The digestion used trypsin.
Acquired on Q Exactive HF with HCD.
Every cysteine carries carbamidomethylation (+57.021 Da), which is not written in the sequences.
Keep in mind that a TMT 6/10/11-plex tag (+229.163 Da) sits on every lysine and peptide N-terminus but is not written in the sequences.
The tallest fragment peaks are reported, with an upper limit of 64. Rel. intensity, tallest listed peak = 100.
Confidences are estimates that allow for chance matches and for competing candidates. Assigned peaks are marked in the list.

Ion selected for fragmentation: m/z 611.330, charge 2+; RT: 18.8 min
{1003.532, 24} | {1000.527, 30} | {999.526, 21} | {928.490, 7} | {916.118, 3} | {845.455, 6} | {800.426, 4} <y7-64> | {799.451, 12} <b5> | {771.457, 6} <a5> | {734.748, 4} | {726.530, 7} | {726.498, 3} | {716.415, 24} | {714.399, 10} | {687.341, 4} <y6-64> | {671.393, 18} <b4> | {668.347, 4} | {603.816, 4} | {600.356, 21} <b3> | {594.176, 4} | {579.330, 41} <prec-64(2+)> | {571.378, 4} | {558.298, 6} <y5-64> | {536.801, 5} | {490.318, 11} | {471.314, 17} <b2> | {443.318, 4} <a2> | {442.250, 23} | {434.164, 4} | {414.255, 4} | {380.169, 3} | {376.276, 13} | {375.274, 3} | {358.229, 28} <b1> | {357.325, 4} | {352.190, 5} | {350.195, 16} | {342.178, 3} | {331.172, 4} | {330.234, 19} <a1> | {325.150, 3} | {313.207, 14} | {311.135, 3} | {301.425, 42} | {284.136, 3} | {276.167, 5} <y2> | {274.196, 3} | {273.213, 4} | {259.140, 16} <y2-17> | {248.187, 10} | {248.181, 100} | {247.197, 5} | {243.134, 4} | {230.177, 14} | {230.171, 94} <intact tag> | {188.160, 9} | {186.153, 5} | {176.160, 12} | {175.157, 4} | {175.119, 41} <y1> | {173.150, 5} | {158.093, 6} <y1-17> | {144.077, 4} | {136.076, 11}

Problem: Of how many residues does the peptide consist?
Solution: It contains 8 residues.

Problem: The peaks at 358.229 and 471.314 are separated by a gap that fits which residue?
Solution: Spacing 113.085 -> leucine or isoleucine (L/I), residue mass 113.084.

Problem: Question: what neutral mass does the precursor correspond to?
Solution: Taking the proton mass 1.00728 off the m/z and then multiplying by 2 gives 1220.645 Da.

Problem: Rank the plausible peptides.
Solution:
#1 QIEAQM[Oxidation]TR (almost certain)

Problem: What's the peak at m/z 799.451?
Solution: The signal at m/z 799.451 corresponds to b5, namely the first 5 residues (QIEAQ), charge 1+.